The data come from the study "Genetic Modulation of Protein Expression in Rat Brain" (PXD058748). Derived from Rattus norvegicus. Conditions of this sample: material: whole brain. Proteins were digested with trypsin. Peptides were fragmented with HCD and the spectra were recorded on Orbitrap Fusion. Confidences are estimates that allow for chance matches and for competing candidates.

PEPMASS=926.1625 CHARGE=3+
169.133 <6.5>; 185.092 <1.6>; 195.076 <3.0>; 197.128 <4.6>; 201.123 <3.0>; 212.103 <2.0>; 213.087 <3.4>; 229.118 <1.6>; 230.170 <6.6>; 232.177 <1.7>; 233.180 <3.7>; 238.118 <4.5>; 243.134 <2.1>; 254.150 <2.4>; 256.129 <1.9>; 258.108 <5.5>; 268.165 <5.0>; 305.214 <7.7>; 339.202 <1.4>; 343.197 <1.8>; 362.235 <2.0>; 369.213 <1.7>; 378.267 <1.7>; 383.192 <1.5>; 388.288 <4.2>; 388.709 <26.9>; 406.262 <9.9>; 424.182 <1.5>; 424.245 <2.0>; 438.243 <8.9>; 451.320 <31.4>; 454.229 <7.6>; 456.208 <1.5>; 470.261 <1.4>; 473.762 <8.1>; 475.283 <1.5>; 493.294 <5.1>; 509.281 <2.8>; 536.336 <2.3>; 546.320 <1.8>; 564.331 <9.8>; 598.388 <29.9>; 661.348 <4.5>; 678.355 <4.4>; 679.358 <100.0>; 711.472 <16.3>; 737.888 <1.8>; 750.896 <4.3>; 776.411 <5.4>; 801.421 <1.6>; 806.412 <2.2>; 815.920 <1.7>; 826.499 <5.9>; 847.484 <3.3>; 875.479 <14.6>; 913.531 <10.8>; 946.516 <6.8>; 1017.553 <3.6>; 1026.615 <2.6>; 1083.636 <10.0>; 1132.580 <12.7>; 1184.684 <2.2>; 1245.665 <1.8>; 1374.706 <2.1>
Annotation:
b4: 679.36
y1: 451.32
y2: 598.39
y3: 711.47
b6: 875.48
b9: 1132.58
y5: 913.53
y7: 1083.64
b1: 406.26
b3: 564.33
intact tag: 305.21
int(PVAAD): 454.23
b7: 946.52
int(PV-CO): 169.13
y4: 826.50
int(AAD): 258.11
b5: 776.41
b2: 493.29
int(PVA): 268.17
int(PV): 197.13
b4-H2O: 661.35
b8: 1017.55
int(DP): 213.09
a6: 847.48
int(LS): 201.12
y6: 1026.62
a3: 536.34
y8: 1184.68
b11: 1374.71
int(LE): 243.13
int(ATGL): 343.20
b10: 1245.67
b3-H2O: 546.32
a1: 378.27
int(DP-CO): 185.09
int(DL): 229.12
b2-H2O: 475.28
int(ADPV): 383.19
int(PVAA): 339.20
Likeliest peptide: (tmtpro)-TSADPVAADLEM(ox)ATGLSDIFK(tmtpro) [0.90]
Molecular formula: C109[13C]14H200N24[15N]4O41S
Monoisotopic mass: 2775.4498 Da
Backbone bonds with an ion: 19 of 20
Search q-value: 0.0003
Protein match: Coiled-coil domain-containing protein 127 (Ccdc127, Q6PEB9)
Species: Rattus norvegicus
Order not fixed by the main ion series: M12-A13